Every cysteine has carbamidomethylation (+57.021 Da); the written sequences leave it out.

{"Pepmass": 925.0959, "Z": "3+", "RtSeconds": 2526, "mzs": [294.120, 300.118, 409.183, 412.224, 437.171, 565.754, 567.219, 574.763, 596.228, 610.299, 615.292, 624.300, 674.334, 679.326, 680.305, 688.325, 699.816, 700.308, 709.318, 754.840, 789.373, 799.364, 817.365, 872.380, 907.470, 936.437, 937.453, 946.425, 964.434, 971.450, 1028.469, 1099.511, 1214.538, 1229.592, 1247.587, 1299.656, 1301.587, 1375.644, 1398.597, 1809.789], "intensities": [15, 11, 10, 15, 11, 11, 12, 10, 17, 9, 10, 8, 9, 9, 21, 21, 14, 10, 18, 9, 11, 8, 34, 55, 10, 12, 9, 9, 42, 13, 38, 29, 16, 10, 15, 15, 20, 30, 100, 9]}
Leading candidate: [Formyl]-HQGSELHFPSVQPSDAGVYICTCR (moderate)
Measured neutral mass: 2772.266 Da
Identified fragments: y6 (872.380) | b8 (964.434) | y8 (1028.469) | b7 (817.365) | b12 (1375.644) | y9 (1099.511) | b12++ (688.325) | b6 (680.305) | y11 (1301.587) | y5 (709.318) | y4 (596.228) | y10 (1214.538) | b2 (294.120) | internal PSVQ (412.224) | b11 (1247.587) | y12++ (699.816) | y7 (971.450) | a8 (936.437) | b5 (567.219) | b10-H2O++ (565.754) | a7 (789.373) | b10++ (574.763) | b11-H2O++ (615.292) | b11-H2O (1229.592) | b7++ (409.183) | b8-H2O (946.425) | b12-H2O++ (679.326) | y13-H2O++ (754.840) | b7-H2O (799.364) | b11++ (624.300)

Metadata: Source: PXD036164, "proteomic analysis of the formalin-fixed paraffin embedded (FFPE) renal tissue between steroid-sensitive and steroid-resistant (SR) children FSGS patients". The analysed material came from Homo sapiens. FFPE sections deparaffinized (xylene, ethanol series), lysed/reduced/alkylated at 99°C, trypsin digested, C18 desalted; EASY-nLC 1200 C18 75 min gradient on Q Exactive HF-X, DDA, HCD. Experimental condition: material: kidney biopsy, formalin-fixed paraffin-embedded; clinical group: focal segmental glomerulosclerosis (children). The protein sample was treated with trypsin for digestion. The spectra were recorded with HCD fragmentation.